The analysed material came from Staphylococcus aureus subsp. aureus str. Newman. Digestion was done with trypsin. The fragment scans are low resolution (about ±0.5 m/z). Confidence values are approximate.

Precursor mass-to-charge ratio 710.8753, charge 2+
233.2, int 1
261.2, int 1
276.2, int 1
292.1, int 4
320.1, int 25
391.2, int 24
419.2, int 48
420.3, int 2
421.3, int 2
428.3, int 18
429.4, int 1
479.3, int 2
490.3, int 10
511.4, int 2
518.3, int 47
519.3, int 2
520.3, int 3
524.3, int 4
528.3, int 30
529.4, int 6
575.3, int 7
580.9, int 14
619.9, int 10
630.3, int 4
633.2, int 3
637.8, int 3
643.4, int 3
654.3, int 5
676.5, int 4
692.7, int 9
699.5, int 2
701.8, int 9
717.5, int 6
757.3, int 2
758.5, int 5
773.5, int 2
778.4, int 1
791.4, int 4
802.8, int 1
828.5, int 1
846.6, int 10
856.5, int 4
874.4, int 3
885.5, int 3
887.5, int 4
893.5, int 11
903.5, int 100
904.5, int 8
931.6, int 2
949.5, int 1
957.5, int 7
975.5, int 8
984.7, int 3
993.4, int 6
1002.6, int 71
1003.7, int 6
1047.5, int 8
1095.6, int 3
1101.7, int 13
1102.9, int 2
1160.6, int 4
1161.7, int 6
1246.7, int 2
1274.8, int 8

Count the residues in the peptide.
Peptide length = 14 residues.

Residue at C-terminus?
K, that is, lysine.

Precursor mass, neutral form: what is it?
The neutral mass is 1419.736 Da, from (m/z − 1.00728) × 2.

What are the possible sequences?
[Gln->pyro-Glu]-QAHVVGESTTPAIK
Certainty: very strong, 99%

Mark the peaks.
292.1 -> a3, 320.1 -> b3, 391.2 -> a4, 419.2 -> b4, 420.3 -> b4 13C, 428.3 -> y4, 429.4 -> y4 13C, 490.3 -> a5, 518.3 -> b5, 519.3 -> b5 13C, 529.4 -> y5, 575.3 -> b6, 619.9 -> y12(2+), 630.3 -> y6, 637.8 -> b13(2+), 676.5 -> a7, 699.5 -> y7-H2O, 701.8 -> parent-H2O(2+), 717.5 -> y7, 791.4 -> b8, 846.6 -> y8, 874.4 -> b9-H2O, 885.5 -> y9-H2O, 903.5 -> y9, 904.5 -> y9 13C, 975.5 -> b10-H2O, 984.7 -> y10-H2O, 993.4 -> b10, 1002.6 -> y10, 1003.7 -> y10 13C, 1101.7 -> y11, 1102.9 -> y11 13C, 1161.7 -> b12